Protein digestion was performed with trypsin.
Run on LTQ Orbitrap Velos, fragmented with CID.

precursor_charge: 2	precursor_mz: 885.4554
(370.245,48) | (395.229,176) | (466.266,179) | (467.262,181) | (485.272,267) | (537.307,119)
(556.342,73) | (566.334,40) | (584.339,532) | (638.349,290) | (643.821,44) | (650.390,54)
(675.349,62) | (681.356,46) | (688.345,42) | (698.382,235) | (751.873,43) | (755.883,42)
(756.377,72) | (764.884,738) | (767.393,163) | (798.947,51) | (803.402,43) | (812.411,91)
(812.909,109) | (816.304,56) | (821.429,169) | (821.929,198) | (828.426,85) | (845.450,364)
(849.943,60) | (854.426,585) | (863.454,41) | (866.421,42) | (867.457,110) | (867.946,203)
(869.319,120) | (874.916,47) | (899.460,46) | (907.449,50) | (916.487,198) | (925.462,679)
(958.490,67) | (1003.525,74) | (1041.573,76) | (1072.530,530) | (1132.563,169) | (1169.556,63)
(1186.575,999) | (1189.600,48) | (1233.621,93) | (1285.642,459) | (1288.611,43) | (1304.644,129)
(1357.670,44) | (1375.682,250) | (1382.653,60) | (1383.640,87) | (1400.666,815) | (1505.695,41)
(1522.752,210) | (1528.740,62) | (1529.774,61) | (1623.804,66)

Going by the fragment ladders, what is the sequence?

The precursor is at m/z 885.4554, its charge is 2+, and its neutral mass is 1768.896 Da.

The y ladder begins at 19.018 (water plus a proton) and is read from the C-terminus:
y? 395.229: +376.211 = a stretch that the mass alone does not identify
y? 466.266: +71.037 = A
y? 537.307: +71.041 = A
y? 638.349: +101.042 = T
y? 767.393: +129.044 = E
y? 854.426: +87.033 = S
y? 925.462: +71.036 = A
y? 1072.530: +147.068 = F
y? 1186.575: +114.045 = N
y? 1285.642: +99.067 = V
y? 1400.666: +115.024 = D
Going from the last y ion to the whole peptide (MH+): 369.24 = a stretch that the mass alone does not identify

b series, read from the N-terminus, starting from a proton (1.007):
b? 370.245: +369.238 = a stretch that the mass alone does not identify
b? 485.272: +115.027 = D
b? 584.339: +99.067 = V
b? 698.382: +114.043 = N
b? 845.450: +147.068 = F
b? 916.487: +71.037 = A
b? 1003.525: +87.038 = S
b? 1132.563: +129.038 = E
b? 1233.621: +101.058 = T
b? 1304.644: +71.023 = A
b? 1375.682: +71.038 = A
b? 1522.752: +147.070 = F
b? 1623.804: +101.052 = T
Spacing between the final b ion and MH+ minus water: 128.09 = K

Reading, N- to C-terminus: {369.238}DVNFASETAAFTK (unresolved stretches are given as masses).

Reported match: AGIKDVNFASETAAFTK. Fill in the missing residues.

Gap 369.238 -> AGIK (369.238)
Peptide mass: 1768.900 Da (calculated).

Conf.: 99%
Annotation: 395.229: y3 +FTK | 466.266: y4 +A | 537.307: y5 +A | 638.349: y6 +T | 767.393: y7 +E | 854.426: y8 +S | 925.462: y9 +A | 1072.530: y10 +F | 1186.575: y11 +N | 1285.642: y12 +V | 1400.666: y13 +D | 764.884: y14++ +K | 821.429: y15++ +I | 849.943: y16++ +G | 370.245: b4 | 485.272: b5 +D | 584.339: b6 +V | 698.382: b7 +N | 845.450: b8 +F | 916.487: b9 +A | 1003.525: b10 +S | 1132.563: b11 +E | 1233.621: b12 +T | 1304.644: b13 +A | 1375.682: b14 +A | 688.345: b14++ | 1522.752: b15 +F | 1623.804: b16 +T | 812.411: b16++ | 907.449: y9-H2O | 1169.556: y11-NH3 | 1382.653: y13-H2O | 1383.640: y13-NH3 | 755.883: y14-H2O++ | 756.377: y14-NH3++ | 812.909: y15-NH3++ | 467.262: b5-H2O | 566.334: b6-H2O | 681.356: b7-NH3 | 828.426: b8-NH3 | 899.460: b9-NH3 | 643.821: b13-H2O++ | 1357.670: b14-H2O | 803.402: b16-H2O++ | 556.342: a6 | 821.929: y15++ 13C